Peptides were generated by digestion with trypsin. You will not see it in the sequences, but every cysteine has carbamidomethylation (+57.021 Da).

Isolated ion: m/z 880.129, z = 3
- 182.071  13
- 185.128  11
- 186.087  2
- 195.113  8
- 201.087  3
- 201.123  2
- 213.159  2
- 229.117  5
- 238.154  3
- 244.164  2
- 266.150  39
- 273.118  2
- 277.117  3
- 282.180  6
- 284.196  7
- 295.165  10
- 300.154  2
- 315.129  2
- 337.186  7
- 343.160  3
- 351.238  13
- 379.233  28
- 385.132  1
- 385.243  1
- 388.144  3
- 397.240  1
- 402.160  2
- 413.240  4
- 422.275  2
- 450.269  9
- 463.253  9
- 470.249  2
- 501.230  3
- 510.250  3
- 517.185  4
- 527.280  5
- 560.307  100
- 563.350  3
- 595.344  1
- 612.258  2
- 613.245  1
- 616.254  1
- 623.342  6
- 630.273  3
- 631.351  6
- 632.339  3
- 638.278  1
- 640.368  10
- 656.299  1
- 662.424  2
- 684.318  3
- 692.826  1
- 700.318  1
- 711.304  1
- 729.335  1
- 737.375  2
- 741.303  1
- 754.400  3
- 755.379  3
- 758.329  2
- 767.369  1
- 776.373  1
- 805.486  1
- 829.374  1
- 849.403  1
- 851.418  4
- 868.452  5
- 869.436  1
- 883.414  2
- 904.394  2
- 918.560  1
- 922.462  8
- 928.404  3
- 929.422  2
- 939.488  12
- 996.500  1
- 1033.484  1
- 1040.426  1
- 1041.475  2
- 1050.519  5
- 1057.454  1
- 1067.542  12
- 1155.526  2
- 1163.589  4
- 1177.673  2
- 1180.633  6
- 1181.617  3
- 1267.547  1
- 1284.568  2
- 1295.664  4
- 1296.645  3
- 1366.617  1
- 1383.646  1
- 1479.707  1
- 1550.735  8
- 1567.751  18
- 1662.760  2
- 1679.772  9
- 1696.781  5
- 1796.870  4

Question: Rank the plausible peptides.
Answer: AIVENLNNAQLDSNAEVVIAPPALY, 99%

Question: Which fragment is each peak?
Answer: 185.128: b_2; 186.087: NA internal; 195.113: PP internal; 201.087: AE internal; 201.123: VE-CO internal; 213.159: IV internal; 229.117: VE internal; 266.150: APP internal; 273.118: SNA internal; 282.180: IAP internal; 284.196: b_3; 295.165: y_2; 300.154: AEV internal; 315.129: NAE internal; 337.186: APPA internal; 343.160: VEN internal; 379.233: IAPP internal; 385.243: a_4; 388.144: DSNA internal; 402.160: SNAE internal; 413.240: b_4; 463.253: y_4; 510.250: b_5-NH3; 527.280: b_5; 560.307: y_5; 623.342: b_6-NH3; 631.351: y_6; 640.368: b_6; 737.375: b_7-NH3; 754.400: b_7; 851.418: b_8-NH3; 868.452: b_8; 922.462: b_9-NH3; 939.488: b_9; 1050.519: b_10-NH3; 1067.542: b_10; 1163.589: b_11-NH3; 1180.633: b_11; 1295.664: b_12; 1479.707: b_14-NH3; 1550.735: b_15-NH3; 1567.751: b_15; 1679.772: b_16-NH3; 1696.781: b_16

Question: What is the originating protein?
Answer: Triosephosphate isomerase (SMACR_02004, A0A8S8ZJU5), residues 22 to 46.

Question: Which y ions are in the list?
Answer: y2, y4, y5 and y6.

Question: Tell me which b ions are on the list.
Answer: b2, b3, b4, b5, b6, b7, b8, b9, b10, b11, b12, b15 and b16.